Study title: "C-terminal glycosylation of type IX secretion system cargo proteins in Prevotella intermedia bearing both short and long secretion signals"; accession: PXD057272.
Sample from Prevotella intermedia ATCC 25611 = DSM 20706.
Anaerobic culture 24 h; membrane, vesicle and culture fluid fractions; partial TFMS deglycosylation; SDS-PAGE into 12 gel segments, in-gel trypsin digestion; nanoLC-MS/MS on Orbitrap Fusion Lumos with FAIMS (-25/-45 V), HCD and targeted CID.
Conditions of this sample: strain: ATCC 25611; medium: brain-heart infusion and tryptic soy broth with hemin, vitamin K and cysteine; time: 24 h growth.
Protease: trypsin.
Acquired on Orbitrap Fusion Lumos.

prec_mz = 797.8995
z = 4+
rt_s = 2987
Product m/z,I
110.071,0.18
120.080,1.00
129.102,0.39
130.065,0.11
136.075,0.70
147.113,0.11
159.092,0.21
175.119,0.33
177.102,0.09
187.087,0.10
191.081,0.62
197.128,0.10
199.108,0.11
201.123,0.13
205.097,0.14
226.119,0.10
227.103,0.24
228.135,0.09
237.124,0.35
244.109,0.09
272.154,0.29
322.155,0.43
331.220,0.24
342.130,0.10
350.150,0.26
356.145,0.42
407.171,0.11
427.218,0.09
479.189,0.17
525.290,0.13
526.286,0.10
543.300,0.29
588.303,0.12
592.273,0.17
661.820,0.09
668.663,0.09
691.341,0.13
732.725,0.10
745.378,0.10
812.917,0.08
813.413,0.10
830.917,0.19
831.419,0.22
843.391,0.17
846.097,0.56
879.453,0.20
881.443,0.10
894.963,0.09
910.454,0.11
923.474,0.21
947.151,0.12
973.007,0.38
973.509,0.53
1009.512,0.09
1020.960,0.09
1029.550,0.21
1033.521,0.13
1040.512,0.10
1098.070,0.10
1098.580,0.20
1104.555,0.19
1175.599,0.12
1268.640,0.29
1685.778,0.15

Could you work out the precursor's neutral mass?
Computed: 3187.569 Da. Method: (m/z − 1.00728) × 4.

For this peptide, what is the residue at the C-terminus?
Arginine (R)

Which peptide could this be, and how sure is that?
YWGFVPEDHIVGKPLFVWWSSDPDRR [almost certain, 99%]

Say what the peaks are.
imm. H at 110.071 | imm. F at 120.080 | imm. Y at 136.075 | imm. W at 159.092 | y1 at 175.119 | int(GF-CO) at 177.102 | int(VP) at 197.128 | int(PE-CO) at 199.108 | int(GF) at 205.097 | int(PE) at 227.103 | int(WG) at 244.109 | y4²⁺ at 272.154 | a2 at 322.155 | y2 at 331.220 | int(PED) at 342.130 | b2 at 350.150 | b3 at 407.171 | int(PEDH) at 479.189 | y4-H2O at 525.290 | y4 at 543.300 | int(PEDHI) at 592.273 | int(PEDHIV) at 691.341 | b14²⁺ at 813.413 | y13²⁺ at 830.917 | y13²⁺ isotope at 831.419 | y21³⁺ at 846.097 | y14²⁺ at 894.963 | y15²⁺ at 923.474 | y24³⁺ at 947.151 | y16²⁺ at 973.007 | y16²⁺ isotope at 973.509 | y17²⁺ at 1029.550 | y18²⁺ at 1098.070 | y18²⁺ isotope at 1098.580 | y21²⁺ at 1268.640

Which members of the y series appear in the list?
y1, y2, y4, y13, y14, y15, y16, y17, y18, y21 and y24.